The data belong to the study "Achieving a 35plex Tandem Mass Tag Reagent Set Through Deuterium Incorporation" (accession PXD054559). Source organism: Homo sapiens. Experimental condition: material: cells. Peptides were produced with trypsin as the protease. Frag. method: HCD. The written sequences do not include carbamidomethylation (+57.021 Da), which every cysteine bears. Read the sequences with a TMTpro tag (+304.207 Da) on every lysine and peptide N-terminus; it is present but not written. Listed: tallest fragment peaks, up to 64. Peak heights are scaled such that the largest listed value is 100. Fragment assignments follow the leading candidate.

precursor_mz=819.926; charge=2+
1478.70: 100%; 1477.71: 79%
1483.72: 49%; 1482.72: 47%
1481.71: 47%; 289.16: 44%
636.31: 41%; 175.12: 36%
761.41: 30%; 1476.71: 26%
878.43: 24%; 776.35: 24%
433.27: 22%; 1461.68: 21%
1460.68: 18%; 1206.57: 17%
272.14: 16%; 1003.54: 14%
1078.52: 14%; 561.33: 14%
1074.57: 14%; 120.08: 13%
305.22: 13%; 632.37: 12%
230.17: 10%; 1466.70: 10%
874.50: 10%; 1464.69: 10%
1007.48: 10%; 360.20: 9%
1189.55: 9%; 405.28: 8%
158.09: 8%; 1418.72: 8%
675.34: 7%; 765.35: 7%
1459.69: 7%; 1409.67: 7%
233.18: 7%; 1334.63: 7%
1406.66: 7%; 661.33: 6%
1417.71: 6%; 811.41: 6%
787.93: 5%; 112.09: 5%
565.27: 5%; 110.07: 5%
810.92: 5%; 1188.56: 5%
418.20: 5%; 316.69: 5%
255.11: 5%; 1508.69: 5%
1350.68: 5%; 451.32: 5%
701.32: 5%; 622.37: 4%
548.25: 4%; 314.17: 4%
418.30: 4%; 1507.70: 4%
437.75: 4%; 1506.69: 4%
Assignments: 289.16 y2, 636.31 y5, 175.12 y1, 761.41 b4, 878.43 y7, 433.27 b1, 1206.57 y10, 272.14 y2-NH3, 1003.54 b6, 1078.52 y9, 561.33 b2, 1074.57 b7, 120.08 imm(F), 305.22 cleaved tag, 632.37 b3, 874.50 b5, 1007.48 y8, 1189.55 y10-NH3, 405.28 a1, 158.09 y1-NH3, 765.35 y6, 811.41 precursor-NH3++, 112.09 imm(R-NH3), 565.27 y4, 810.92 precursor-H2O++, 1188.56 y10-H2O, 418.20 y3, 1350.68 b9, 548.25 y4-NH3, 314.17 int(AEL)
Sequence: QQAELEAFENR
Conf.: secure
Not ruled out: none in contention
Calculated monoisotopic mass: 1637.8334 Da
Explained intensity: 43%
Backbone bonds with an ion: 10 of 10
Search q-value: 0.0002
Protein match: NF-X1-type zinc finger protein NFXL1 (NFXL1, Q6ZNB6)
Residues: 853-863
Organism: Homo sapiens
Measured neutral mass: 1637.837 Da